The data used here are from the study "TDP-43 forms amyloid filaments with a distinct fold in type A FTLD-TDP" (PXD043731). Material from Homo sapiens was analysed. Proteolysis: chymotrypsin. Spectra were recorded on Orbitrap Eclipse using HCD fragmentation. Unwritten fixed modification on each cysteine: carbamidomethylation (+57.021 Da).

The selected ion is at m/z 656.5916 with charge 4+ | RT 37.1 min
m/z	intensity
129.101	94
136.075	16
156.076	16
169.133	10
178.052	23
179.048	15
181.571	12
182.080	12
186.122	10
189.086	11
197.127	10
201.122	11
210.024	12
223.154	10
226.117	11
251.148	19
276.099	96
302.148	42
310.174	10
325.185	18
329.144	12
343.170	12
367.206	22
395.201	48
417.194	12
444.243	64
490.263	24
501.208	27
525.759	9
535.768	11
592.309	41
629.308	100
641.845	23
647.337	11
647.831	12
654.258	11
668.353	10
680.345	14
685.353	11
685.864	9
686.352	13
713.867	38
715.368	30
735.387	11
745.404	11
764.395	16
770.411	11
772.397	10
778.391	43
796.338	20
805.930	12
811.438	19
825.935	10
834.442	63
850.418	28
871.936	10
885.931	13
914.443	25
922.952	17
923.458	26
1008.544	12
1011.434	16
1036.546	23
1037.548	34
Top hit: ARDERNQSIIVSGESGAGKTVSAKY
Estimated confidence: 99%
Modified residues: none
Molecular formula: C109H183N35O40
Precursor error: +0.4 ppm
Explained intensity: 24%
Cleavages seen: 14 of 24
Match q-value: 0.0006
Protein match: Unconventional myosin-Va (MYO5A, Q9Y4I1)
Species: Homo sapiens
Precursor neutral mass: 2622.337 Da
Termini: one end was not made by the enzyme
Peak assignments:
182.080 → y1
310.174 → y2
668.353 → y6
343.170 → b3
535.768 → b9 2+
592.309 → b10 2+
395.201 → b10 3+
641.845 → b11 2+
685.353 → b12 2+
713.867 → b13 2+
778.391 → b14 2+
850.418 → b16 2+
885.931 → b17 2+
914.443 → b18 2+
686.352 → b20 3+
136.075 → imm(Y)